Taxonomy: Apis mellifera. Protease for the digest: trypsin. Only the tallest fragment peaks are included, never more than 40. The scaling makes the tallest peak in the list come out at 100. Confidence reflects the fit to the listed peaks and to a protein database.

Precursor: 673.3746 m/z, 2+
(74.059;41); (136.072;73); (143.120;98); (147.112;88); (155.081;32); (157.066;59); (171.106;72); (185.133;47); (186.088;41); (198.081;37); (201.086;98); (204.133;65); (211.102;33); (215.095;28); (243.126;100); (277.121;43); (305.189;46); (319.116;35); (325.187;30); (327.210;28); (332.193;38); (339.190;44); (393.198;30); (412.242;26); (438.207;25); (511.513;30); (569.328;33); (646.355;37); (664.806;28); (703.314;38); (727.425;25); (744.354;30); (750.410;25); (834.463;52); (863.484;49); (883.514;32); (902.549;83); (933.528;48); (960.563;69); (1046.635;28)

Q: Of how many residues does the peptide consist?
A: The peptide is 13 residues long.

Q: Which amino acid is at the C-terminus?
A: Lysine, i.e. K.

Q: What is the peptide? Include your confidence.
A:
1) AVTNPLNLFATGK 99%

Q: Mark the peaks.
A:
- 147.112: y1
- 204.133: y2
- 305.189: y3
- 750.410: y7
- 863.484: y8
- 960.563: y9
- 171.106: b2
- 143.120: a2
- 325.187: int NPL
- 332.193: int LFA
- 74.059: imm. T